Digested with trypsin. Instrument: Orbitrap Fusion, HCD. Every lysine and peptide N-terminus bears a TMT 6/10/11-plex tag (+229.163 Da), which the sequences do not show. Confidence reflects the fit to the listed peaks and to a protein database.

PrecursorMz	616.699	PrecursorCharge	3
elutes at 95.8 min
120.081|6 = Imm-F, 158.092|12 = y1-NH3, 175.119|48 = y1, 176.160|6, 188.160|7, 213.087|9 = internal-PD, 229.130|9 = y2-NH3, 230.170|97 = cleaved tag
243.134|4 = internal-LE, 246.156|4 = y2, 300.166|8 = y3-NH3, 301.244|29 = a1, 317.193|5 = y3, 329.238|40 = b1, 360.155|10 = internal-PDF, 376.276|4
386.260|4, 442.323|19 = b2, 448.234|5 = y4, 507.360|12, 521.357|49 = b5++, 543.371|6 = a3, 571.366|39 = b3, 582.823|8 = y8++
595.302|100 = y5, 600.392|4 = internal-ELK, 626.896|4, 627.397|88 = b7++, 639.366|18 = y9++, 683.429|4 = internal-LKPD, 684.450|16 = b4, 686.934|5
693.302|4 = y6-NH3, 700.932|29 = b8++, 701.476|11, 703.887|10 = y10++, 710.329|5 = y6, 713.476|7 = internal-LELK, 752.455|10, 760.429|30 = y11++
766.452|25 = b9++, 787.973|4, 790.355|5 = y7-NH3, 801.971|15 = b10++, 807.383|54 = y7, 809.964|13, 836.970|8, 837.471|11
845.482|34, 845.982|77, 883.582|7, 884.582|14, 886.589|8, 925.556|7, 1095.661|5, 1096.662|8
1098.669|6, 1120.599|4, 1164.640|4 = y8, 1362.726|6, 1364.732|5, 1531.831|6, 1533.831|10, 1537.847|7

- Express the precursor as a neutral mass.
  Computed: 1847.075 Da. Method: (m/z − 1.00728) × 3.

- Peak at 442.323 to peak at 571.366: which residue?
  The gap is 129.043, which matches glutamate (E), residue mass 129.043.

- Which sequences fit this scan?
  VLELKPDFMAAR
Estimated confidence: 99%

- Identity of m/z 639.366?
  The annotation at m/z 639.366 is y9++, which stands for the last 9 residues (LKPDFMAAR), charge 2+.

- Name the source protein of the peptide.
  LD25575p (P58IPK, Q9VHA8), residues 103 to 114.